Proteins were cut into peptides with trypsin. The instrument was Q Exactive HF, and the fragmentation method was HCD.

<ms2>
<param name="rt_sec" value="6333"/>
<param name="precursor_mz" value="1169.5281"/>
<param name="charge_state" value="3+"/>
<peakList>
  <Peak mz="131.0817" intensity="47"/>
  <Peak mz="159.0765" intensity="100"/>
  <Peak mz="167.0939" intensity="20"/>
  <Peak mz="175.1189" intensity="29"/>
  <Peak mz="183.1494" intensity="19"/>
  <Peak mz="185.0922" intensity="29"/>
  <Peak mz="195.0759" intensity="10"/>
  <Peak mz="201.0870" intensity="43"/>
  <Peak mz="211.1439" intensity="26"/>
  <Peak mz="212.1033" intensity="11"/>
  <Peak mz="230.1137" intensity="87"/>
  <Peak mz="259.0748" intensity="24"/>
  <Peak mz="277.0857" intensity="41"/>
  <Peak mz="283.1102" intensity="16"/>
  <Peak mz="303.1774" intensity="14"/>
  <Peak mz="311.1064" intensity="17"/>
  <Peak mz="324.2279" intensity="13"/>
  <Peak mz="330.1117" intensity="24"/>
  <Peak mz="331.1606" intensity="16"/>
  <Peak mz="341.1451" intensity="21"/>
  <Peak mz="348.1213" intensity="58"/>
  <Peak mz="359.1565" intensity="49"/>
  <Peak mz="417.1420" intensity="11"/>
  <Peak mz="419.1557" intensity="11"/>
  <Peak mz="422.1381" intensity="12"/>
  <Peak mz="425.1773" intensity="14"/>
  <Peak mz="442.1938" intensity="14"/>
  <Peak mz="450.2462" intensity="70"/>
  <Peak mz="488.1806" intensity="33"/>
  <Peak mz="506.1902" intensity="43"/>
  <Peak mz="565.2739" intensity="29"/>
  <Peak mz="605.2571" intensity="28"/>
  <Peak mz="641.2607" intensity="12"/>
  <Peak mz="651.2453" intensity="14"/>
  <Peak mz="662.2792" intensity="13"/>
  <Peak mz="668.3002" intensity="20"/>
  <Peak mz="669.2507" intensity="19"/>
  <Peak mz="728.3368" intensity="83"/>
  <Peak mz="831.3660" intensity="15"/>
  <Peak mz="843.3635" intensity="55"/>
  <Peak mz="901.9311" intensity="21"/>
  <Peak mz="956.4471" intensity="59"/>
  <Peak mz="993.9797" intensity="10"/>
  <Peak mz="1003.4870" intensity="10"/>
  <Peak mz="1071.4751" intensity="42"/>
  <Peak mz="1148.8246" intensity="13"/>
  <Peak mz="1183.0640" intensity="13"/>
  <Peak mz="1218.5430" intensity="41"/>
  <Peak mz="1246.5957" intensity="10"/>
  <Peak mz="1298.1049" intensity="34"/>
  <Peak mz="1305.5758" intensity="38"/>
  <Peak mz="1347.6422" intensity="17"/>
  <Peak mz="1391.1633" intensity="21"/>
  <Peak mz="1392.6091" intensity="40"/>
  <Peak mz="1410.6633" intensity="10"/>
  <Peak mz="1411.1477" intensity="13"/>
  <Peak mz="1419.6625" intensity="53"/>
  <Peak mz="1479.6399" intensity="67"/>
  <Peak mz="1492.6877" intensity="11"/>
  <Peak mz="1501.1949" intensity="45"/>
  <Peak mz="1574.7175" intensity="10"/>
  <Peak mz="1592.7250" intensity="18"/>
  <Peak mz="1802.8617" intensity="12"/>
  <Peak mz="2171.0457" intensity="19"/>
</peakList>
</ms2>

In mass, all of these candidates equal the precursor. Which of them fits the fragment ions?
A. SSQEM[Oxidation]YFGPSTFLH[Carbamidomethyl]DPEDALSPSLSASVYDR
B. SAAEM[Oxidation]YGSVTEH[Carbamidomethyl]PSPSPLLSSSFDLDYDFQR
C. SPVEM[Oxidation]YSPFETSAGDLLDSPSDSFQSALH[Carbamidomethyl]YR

Option: B; peptide: SAAEM[Oxidation]YGSVTEH[Carbamidomethyl]PSPSPLLSSSFDLDYDFQR. b and y ions matched to peaks: 2 for A, 29 for B and 2 for C.

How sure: 85%
Identified fragments:
- b2, 159.08
- b3, 230.11
- y5, 728.34
- y3, 450.25
- y12, 1479.64
- y7, 956.45
- internal-AEM[Oxidation], 348.12
- y6, 843.36
- y25++, 1419.66
- b4, 359.16
- a2, 131.08
- y26++, 1501.19
- b5, 506.19
- internal-AE, 201.09
- y8, 1071.48
- internal-EM[Oxidation], 277.09
- y9, 1218.54
- y11, 1392.61
- y10, 1305.58
- y22++, 1298.10
- b5-H2O, 488.18
- internal-PS, 185.09
- y4, 565.27
- y1, 175.12
- b6-CH4SO, 605.26
- internal-PL, 211.14
- internal-EM[Oxidation]-H2O, 259.07
- internal-AEM[Oxidation]-H2O, 330.11
- y24++, 1391.16
- y15++, 901.93
- b4-H2O, 341.15
- internal-PL-CO, 183.15
- b6, 669.25
- y19, 2171.05
- y13, 1592.73
- internal-M[Oxidation]Y, 311.11
- y23++, 1347.64
- internal-M[Oxidation]Y-CO, 283.11
- a4, 331.16
- b5-CH4SO, 442.19
- internal-TEH[Carbamidomethyl], 425.18
- b6-H2O, 651.25
- y2, 303.18
- b7-CH4SO, 662.28
- y20++, 1183.06
- internal-PLL, 324.23
- y25-NH3++, 1411.15
- a6, 641.26
- y15, 1802.86
- y26-NH3++, 1492.69
- b3-H2O, 212.10
- y25-H2O++, 1410.66
- y17++, 993.98
- y27++, 1574.72